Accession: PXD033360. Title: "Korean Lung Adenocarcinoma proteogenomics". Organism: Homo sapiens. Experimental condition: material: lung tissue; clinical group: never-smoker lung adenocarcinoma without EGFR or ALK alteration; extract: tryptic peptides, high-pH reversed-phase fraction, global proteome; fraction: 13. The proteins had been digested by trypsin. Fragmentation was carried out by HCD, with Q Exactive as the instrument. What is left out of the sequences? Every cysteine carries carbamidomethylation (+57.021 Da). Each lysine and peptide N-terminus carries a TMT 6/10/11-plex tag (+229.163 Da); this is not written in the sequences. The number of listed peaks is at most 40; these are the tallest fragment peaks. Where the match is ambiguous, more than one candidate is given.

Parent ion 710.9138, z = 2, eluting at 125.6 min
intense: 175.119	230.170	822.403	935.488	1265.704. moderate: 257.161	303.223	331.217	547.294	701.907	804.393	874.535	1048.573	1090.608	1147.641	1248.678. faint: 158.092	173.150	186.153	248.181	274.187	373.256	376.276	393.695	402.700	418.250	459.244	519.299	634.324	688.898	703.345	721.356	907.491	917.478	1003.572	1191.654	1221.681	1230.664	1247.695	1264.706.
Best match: TSESSTILVVR
Estimated confidence: 99%
Next best: none in contention
Mods: only the fixed ones; Theoretical neutral mass: 1419.8136 Da; Error: -0.4 ppm; Bond coverage: 10 of 10; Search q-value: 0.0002; Measured neutral mass: 1419.813 Da
Labelled peaks:
y1-NH3+	158.092
y1+	175.119
tag ion	230.170
y2-NH3+	257.161
y2+	274.187
a1+	303.223
b1+	331.217
y3+	373.256
b2+	418.250
a3+	519.299
b3+	547.294
b4+	634.324
precursor-H2O++	701.907
b5-H2O+	703.345
b5+	721.356
b6-H2O+	804.393
b6+	822.403
y8+	874.535
a7+	907.491
b7-H2O+	917.478
b7+	935.488
y9+	1003.572
b8+	1048.573
y10+	1090.608
b9+	1147.641